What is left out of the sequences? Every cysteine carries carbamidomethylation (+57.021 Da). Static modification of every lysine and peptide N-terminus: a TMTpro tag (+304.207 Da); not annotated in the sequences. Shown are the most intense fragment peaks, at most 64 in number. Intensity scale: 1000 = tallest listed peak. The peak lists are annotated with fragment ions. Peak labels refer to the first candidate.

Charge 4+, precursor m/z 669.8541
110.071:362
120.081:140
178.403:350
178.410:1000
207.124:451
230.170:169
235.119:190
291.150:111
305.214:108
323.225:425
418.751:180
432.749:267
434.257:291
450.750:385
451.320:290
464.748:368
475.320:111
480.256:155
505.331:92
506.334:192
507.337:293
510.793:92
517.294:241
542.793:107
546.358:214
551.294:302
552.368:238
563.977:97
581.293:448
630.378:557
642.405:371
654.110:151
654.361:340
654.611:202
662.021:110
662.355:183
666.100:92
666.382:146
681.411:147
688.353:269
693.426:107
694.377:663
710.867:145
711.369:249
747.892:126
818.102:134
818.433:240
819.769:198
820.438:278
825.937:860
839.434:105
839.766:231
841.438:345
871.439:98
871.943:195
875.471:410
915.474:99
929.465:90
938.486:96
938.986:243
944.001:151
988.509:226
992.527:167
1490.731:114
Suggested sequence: unknown
Precursor neutral mass: 2675.387 Da

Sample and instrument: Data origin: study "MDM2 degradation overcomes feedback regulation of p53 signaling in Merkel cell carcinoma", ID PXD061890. This sample is of Homo sapiens origin. Peptides were produced with trypsin as the protease. Fragmentation: HCD; instrument: Orbitrap Fusion Lumos.